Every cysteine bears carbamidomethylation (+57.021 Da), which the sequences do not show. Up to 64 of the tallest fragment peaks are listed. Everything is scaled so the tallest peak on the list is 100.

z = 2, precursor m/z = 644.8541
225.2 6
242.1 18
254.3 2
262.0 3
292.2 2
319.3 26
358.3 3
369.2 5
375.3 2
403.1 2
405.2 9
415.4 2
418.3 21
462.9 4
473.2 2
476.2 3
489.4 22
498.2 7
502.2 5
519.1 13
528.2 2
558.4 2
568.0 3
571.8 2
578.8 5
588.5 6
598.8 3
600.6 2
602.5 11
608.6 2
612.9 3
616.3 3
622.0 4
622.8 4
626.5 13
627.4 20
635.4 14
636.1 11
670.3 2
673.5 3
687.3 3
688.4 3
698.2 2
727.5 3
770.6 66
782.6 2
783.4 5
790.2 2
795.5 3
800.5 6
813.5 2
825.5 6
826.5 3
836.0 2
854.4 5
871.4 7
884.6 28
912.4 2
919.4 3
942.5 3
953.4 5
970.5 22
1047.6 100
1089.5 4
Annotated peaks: 319.3 y3; 418.3 y4; 489.4 y5; 602.5 y6; 673.5 y7; 770.6 y8; 884.6 y9; 1047.6 y10; 242.1 b2; 405.2 b3; 519.1 b4; 616.3 b5; 687.3 b6; 800.5 b7; 871.4 b8; 970.5 b9; 225.2 b2-NH3; 502.2 b4-NH3; 670.3 b6-NH3; 783.4 b7-NH3; 854.4 b8-NH3
Possible sequences:
  IQYNPALAVGSR: very strong
Calculated mass: 1287.6935 Da | Precursor error: +0.1 ppm | Bonds covered: 8 of 11 | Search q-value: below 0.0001 | Measured neutral mass: 1287.694 Da | Order not fixed by the main ion series: I1-Q2, G10-R12

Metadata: Species: Verticillium longisporum. The sample: strain: Vl43; material: culture supernatant (exoproteome); medium: simulated xylem medium; time: 4 days in test medium after 4 days pre-culture. Peptides were produced with trypsin as the protease. The instrument was LTQ Orbitrap Velos, and the fragmentation method was CID. MS2 resolution: low (0.5 m/z tolerance).